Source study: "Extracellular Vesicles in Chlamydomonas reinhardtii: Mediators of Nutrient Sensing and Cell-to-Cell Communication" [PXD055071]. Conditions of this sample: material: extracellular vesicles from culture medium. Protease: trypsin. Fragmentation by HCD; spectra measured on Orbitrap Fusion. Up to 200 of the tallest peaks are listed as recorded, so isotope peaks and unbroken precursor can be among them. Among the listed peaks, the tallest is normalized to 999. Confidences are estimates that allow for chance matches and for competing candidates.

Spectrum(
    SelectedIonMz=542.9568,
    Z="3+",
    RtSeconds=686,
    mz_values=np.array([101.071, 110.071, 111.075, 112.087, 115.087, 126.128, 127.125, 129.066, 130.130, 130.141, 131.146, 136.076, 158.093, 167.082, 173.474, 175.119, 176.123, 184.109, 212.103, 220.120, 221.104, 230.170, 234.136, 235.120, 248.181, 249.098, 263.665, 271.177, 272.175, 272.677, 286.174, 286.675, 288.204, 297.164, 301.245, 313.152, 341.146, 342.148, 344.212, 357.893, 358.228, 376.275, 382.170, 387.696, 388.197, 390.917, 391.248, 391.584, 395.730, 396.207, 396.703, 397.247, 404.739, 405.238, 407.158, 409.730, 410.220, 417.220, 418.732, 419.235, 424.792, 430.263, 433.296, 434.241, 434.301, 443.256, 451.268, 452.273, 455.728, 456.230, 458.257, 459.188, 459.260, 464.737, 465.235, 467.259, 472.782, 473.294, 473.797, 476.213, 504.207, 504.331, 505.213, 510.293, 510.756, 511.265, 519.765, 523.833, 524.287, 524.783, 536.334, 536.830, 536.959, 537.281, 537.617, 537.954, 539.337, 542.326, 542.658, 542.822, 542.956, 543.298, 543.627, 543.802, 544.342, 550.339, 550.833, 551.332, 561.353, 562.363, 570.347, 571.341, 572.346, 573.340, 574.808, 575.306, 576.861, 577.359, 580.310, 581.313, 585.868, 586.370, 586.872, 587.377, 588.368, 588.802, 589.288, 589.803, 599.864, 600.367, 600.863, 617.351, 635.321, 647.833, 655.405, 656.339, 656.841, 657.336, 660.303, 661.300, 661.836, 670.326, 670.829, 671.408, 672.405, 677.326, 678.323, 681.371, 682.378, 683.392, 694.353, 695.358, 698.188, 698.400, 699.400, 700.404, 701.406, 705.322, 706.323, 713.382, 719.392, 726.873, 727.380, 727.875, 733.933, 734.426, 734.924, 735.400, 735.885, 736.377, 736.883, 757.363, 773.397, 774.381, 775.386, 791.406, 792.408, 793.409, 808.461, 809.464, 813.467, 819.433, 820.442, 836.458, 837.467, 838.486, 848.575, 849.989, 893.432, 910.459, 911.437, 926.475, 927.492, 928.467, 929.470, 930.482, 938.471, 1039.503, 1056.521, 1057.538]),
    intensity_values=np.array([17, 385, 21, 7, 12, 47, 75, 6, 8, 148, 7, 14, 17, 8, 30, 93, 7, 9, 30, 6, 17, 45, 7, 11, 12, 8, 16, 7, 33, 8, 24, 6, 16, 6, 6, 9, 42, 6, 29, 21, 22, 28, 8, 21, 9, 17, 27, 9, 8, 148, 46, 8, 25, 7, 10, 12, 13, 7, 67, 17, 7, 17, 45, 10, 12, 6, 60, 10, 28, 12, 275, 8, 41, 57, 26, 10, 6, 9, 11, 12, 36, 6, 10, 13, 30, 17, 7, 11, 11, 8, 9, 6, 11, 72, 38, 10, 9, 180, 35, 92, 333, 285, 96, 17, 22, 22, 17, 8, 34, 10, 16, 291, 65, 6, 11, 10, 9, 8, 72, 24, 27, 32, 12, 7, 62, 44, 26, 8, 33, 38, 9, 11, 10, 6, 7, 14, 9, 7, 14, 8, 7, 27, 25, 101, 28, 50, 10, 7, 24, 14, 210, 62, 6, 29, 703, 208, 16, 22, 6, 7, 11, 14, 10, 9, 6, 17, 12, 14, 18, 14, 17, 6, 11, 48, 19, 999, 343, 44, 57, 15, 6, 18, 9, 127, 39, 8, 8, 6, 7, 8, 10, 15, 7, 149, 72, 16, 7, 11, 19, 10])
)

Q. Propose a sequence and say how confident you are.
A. (tmt)-NNLQHPNEYIR
Estimated confidence: very high

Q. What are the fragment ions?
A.
791.41,y6
699.40,b4
110.07,H immonium
792.41,y6 13C
542.96,precursor+++
571.34,b3
458.26,b2
694.35,y5
700.40,b4 13C
928.47,y7
130.14,reporter ion
396.21,y6++
836.46,b5
671.41,a4
175.12,y1
127.13,reporter ion
580.31,y4
537.28,precursor-NH3+++
929.47,y7 13C
418.73,b5++
572.35,b3 13C
695.36,y5 13C
451.27,y3
464.74,y7++
808.46,a5
677.33,y5-NH3
774.38,y6-NH3
126.13,reporter ion
230.17,intact tag
588.80,b8++
793.41,y6 13C2
341.15,int. PNE
459.26,b2 13C
837.47,b5 13C
537.62,precursor-NH3+++ 13C
504.21,int. PNEY
212.10,int. PN
344.21,b1
455.73,y7-H2O++
465.24,y7++ 13C
682.38,b4-NH3
581.31,y4 13C
387.70,y6-NH3++
111.08,H immonium 13C
1056.52,y8
775.39,y6-NH3 13C
819.43,b5-NH3
101.07,Q immonium
158.09,y1-NH3
430.26,a2
419.24,b5++ 13C
701.41,b4 13C2
288.20,y2
809.46,a5 13C
726.87,b10++
136.08,Y immonium
410.22,b5-NH3++
456.23,y7-H2O++ 13C
409.73,b5-H2O++
773.40,y6-H2O
1039.50,y8-NH3
235.12,int. HP
536.96,precursor-H2O+++
537.95,precursor-NH3+++ 13C2
727.38,b10++ 13C
452.27,y3 13C
467.26,b6++
678.32,y5-NH3 13C
505.21,int. PNEY 13C
407.16,int. NEY
434.24,y3-NH3
911.44,y7-NH3
184.11,int. PN-CO
388.20,y6-NH3++ 13C
727.88,b10++ 13C2
820.44,b5-NH3 13C
130.13,reporter ion
910.46,y7-H2O
519.77,y8-H2O++
131.15,reporter ion
271.18,y2-NH3
176.12,y1 13C
112.09,R-NH3 immonium
342.15,int. PNE 13C

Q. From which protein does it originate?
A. Coatomer subunit beta (CHLRE_04g217921v5, A0A2K3DTG4), residues 105 to 115.

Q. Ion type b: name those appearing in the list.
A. b1, b2, b3, b4, b5, b6, b8 and b10.

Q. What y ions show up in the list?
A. y1, y2, y3, y4, y5, y6, y7 and y8.

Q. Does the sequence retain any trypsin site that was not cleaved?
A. Zero missed sites.